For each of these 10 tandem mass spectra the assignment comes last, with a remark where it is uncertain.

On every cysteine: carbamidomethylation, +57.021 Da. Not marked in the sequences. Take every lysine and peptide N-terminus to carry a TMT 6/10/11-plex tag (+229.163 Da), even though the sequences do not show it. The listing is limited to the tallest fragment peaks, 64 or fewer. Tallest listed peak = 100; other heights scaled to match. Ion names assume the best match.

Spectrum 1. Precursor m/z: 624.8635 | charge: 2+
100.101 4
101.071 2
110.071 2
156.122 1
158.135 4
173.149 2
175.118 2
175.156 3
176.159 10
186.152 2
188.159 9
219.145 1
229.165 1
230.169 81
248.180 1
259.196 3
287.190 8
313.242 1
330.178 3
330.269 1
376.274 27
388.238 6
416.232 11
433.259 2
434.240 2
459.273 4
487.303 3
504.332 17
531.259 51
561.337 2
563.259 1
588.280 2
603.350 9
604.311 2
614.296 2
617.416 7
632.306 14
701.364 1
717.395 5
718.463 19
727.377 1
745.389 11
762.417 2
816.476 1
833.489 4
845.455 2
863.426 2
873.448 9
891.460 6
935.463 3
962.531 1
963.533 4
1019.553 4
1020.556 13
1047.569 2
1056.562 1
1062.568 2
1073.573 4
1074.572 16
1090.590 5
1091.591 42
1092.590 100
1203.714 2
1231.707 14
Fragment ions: Q immonium = 101.071, tag ion = 230.169, a1 = 259.196, b1 = 287.190, y1 = 376.274, a2 = 388.238, b2 = 416.232, y2-NH3 = 487.303, y2 = 504.332, b3 = 531.259, a4 = 604.311, b4-H2O = 614.296, y3 = 617.416, b4 = 632.306, a5 = 717.395, y4 = 718.463, b5-H2O = 727.377, b5 = 745.389, y5 = 833.489, a6 = 845.455, b6 = 873.448, y6 = 962.531
ID: GEDTLQK 95%

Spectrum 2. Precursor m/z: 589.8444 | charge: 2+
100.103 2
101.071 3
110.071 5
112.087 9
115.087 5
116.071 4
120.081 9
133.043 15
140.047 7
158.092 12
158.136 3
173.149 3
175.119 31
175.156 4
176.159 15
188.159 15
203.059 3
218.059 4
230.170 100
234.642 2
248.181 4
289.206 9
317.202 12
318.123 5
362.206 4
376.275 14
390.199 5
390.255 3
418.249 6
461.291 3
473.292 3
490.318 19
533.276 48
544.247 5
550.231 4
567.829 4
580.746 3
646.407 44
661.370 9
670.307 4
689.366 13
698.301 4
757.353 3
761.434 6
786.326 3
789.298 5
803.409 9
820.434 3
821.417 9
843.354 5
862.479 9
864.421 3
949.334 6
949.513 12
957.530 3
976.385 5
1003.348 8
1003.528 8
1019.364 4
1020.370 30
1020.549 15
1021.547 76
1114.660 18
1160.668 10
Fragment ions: tag ion = 230.170, a1 = 289.206, b1 = 317.202, y1 = 376.275, a2 = 390.255, b2 = 418.249, y2-NH3 = 473.292, y2 = 490.318, b3 = 533.276, y4 = 646.407, a5 = 661.370, b5 = 689.366, y5 = 761.434, b6 = 803.409, y6 = 862.479
ID: STDGVNK 70%

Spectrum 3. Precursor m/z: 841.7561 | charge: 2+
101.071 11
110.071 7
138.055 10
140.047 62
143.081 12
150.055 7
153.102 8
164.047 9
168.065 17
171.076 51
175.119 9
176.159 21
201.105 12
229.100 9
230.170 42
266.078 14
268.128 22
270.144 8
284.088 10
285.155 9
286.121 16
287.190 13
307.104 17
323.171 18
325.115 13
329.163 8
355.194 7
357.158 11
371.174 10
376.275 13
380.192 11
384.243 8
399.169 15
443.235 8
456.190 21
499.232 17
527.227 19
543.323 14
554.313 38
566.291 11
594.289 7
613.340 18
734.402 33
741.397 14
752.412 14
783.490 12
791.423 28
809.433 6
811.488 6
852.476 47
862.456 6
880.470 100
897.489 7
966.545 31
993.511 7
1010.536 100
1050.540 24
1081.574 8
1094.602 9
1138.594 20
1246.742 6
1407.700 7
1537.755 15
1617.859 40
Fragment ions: nothing assigned
ID: no confident match

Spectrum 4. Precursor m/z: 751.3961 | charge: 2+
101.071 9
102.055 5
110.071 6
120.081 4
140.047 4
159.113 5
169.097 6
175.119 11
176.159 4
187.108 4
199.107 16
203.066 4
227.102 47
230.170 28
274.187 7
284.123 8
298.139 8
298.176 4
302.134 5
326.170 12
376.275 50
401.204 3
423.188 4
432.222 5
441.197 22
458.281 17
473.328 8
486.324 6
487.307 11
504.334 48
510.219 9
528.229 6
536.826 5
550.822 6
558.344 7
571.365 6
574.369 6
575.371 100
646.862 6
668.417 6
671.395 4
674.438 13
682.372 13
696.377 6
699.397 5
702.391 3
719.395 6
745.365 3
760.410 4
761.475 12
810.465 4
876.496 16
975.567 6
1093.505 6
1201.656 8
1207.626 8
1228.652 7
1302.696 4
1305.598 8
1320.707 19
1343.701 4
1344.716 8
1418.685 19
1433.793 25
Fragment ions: nothing assigned
ID: no peptide assigned

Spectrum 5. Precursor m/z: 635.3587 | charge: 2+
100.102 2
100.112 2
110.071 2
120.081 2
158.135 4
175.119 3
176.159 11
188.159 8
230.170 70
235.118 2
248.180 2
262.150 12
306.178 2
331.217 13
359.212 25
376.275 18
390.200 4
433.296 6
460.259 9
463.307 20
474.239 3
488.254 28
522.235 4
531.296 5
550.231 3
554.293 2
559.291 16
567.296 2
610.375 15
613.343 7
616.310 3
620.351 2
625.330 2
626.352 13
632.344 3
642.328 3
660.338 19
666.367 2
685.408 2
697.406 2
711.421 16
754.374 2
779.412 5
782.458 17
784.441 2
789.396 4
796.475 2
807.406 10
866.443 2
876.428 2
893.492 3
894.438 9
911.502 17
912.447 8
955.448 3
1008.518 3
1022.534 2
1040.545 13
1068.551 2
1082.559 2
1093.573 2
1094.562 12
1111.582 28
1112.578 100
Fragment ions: F immonium = 120.081, tag ion = 230.170, a1 = 331.217, b1 = 359.212, y1 = 376.275, a2 = 460.259, y2 = 463.307, b2 = 488.254, a3 = 531.296, b3 = 559.291, y3 = 610.375, parent-H2O 2+ = 626.352, a4 = 632.344, b4-H2O = 642.328, b4 = 660.338, y4 = 711.421, a5 = 779.412, y5 = 782.458, b5-H2O = 789.396, b5 = 807.406, a6 = 866.443, b6-H2O = 876.428, y6-H2O = 893.492, b6 = 894.438, y6 = 911.502
ID: EEATFSK 90%

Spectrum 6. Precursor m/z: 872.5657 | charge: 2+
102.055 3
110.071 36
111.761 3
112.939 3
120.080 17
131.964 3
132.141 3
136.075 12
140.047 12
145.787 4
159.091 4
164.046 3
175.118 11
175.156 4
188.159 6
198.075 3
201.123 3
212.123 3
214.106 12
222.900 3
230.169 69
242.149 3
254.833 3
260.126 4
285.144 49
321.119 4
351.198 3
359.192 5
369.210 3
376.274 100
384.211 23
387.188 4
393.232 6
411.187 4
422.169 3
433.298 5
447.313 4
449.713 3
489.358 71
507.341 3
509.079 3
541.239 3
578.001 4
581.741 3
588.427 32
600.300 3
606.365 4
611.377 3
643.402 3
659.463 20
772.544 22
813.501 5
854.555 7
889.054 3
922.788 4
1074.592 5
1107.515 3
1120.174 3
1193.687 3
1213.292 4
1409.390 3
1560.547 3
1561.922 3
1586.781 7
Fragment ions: nothing assigned
ID: no peptide assigned

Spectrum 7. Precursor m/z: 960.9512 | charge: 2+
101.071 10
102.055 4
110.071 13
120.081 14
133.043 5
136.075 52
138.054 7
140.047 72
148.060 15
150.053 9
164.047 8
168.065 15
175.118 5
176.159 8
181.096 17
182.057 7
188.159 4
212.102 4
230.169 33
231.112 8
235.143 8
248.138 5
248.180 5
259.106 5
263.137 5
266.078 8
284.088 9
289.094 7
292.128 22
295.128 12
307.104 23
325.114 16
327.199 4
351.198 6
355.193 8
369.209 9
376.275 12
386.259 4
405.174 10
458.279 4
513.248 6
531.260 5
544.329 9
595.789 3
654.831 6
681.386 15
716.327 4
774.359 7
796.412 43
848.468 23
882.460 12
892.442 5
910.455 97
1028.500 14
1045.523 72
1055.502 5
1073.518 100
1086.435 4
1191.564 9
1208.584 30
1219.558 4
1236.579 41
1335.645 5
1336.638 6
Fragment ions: Q immonium = 101.071, E immonium = 102.055, H immonium = 110.071, F immonium = 120.081, Y immonium = 136.075, y1 = 148.060, tag ion = 230.169, YV-CO internal = 235.143, YV internal = 263.137, YQ internal = 292.128, y2 = 295.128, b2 = 386.259, y3-H2O = 405.174, b4 = 544.329, b5 = 681.386, b6 = 796.412, a7 = 882.460, b7-H2O = 892.442, b7 = 910.455, a8 = 1045.523, b8-H2O = 1055.502, b8 = 1073.518, a9 = 1208.584, b9-NH3 = 1219.558, b9 = 1236.579, b10 = 1335.645, b10 13C = 1336.638
ID: GVGTHDNYYVYQFE 98%

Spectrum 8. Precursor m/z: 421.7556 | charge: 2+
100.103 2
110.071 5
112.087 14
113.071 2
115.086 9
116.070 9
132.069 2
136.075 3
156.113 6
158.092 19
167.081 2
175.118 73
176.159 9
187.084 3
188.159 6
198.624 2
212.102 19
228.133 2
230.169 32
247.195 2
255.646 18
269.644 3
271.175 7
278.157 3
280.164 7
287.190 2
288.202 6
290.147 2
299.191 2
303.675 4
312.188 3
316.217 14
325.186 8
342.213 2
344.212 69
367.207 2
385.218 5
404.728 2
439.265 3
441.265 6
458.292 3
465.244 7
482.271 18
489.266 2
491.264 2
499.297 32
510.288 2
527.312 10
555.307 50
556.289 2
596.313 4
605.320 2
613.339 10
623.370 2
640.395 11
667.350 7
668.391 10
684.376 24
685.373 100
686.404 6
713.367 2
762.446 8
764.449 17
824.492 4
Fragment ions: nothing assigned
ID: unassigned

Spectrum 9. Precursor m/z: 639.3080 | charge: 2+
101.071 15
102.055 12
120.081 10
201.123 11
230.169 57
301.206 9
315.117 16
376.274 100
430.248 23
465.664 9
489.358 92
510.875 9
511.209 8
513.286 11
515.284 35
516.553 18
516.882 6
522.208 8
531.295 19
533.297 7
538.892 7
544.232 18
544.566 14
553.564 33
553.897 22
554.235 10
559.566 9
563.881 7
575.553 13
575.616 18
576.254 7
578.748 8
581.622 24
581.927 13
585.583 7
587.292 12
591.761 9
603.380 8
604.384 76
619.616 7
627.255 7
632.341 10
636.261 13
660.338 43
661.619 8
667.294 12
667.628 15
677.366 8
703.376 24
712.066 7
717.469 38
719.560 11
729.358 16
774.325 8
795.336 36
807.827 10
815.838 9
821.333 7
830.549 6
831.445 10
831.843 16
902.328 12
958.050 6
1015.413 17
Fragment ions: nothing assigned
ID: not identified

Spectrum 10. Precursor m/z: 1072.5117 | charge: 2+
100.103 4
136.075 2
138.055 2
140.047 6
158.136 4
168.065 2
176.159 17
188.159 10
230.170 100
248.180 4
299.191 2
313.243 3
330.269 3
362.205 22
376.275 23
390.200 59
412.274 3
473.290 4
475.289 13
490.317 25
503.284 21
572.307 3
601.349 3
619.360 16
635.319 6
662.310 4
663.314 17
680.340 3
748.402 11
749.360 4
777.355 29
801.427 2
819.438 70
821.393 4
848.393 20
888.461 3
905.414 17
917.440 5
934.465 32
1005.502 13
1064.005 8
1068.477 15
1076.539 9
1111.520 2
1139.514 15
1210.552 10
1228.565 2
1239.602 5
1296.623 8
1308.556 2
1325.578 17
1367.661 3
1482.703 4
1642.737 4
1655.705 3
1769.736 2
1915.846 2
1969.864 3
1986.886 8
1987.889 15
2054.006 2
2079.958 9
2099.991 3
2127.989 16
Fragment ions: nothing assigned
ID: no reliable match

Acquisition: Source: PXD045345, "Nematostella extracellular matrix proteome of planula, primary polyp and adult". The specimen is from Nematostella vectensis. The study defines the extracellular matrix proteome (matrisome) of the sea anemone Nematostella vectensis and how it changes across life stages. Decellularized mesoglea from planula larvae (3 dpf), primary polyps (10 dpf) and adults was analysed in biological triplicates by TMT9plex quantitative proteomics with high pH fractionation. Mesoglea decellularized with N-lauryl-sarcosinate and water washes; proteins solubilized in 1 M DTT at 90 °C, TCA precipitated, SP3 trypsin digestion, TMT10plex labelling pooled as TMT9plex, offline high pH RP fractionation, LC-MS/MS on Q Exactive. Cleaved with trypsin. The instrument used was Q Exactive.